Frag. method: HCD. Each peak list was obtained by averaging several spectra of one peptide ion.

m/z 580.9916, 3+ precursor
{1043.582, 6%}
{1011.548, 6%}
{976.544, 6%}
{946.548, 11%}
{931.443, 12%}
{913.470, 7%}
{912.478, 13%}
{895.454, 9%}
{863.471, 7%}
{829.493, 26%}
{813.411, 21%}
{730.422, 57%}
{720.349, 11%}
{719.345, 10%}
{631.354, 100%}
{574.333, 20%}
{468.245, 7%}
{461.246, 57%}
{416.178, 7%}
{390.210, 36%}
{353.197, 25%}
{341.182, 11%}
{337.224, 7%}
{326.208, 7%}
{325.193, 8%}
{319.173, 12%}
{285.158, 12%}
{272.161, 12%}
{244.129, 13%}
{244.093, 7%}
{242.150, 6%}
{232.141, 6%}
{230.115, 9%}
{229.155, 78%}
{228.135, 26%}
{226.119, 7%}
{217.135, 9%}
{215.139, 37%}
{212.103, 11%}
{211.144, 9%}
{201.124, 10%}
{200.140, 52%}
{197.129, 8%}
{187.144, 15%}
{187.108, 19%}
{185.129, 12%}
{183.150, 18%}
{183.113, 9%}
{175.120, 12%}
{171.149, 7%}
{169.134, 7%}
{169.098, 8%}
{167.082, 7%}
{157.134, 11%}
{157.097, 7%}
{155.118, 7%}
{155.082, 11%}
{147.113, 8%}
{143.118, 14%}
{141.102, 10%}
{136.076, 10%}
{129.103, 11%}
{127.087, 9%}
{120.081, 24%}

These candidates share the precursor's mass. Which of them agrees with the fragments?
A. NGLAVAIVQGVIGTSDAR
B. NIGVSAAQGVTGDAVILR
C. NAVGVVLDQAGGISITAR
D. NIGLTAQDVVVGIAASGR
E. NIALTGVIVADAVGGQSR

Candidate D, NIGLTAQDVVVGIAASGR. How many b and y ions does each candidate match? 3 for A, 3 for B, 2 for C, 15 for D and 3 for E.

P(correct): 0.99
Peak identities:
ion	m/z
y1	175.12
y2	232.14
y3	319.17
y4	390.21
y5	461.25
y6	574.33
y7	631.35
y8	730.42
y9	829.49
y11	1043.58
b2	228.14
b3	285.16
b8	813.41
b9	912.48
b10	1011.55
b9-NH3	895.45
a2	200.14
VG-CO internal	129.10
VG internal	157.10
IA-CO internal	157.13
IA internal	185.13
LT-CO internal	187.14
LT-H2O internal	197.13
AAS-H2O internal	212.10
LT internal	215.14
AAS internal	230.12
GIA internal	242.15
QD internal	244.09
GLT internal	272.16
TAQD internal	416.18
b9 13C	913.47